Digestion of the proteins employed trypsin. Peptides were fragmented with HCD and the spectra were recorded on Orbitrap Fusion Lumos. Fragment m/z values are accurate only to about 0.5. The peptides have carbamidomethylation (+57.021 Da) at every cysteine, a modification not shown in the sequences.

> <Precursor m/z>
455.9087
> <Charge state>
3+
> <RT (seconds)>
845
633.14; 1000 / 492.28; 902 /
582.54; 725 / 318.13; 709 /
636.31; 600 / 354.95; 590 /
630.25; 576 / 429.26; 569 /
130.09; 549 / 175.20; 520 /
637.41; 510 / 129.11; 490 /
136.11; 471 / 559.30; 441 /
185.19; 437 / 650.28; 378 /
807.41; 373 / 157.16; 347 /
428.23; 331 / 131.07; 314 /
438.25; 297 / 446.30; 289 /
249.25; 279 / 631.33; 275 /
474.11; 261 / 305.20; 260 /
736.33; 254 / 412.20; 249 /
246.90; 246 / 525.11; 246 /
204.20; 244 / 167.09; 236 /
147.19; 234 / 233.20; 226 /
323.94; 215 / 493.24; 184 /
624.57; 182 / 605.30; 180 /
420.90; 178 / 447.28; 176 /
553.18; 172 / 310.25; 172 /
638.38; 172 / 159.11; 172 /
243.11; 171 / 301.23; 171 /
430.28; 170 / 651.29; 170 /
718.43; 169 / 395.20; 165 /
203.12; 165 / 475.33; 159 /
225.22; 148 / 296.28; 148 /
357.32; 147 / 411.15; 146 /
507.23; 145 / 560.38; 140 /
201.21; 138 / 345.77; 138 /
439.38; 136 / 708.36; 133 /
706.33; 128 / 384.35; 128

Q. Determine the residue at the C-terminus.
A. K = lysine.

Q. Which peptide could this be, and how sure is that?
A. TTDRYVALQNGK - near certain

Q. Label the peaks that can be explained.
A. 633.14 = y(11)(2+); 582.54 = y(10)(2+); 318.13 = y(3) or b(3); 630.25 = y(6); 175.20 = a(2); 129.11 = y(1)-18; 136.11 = Y immonium; 559.30 = y(5); 807.41 = b(7); 428.23 = y(4)-18; 446.30 = y(4); 631.33 = y(6) isotope; 474.11 = b(4); 736.33 = b(6); 525.11 = y(9)(2+) or b(9)(2+); 204.20 = y(2); 147.19 = y(1); 203.12 = b(2); 560.38 = y(5) isotope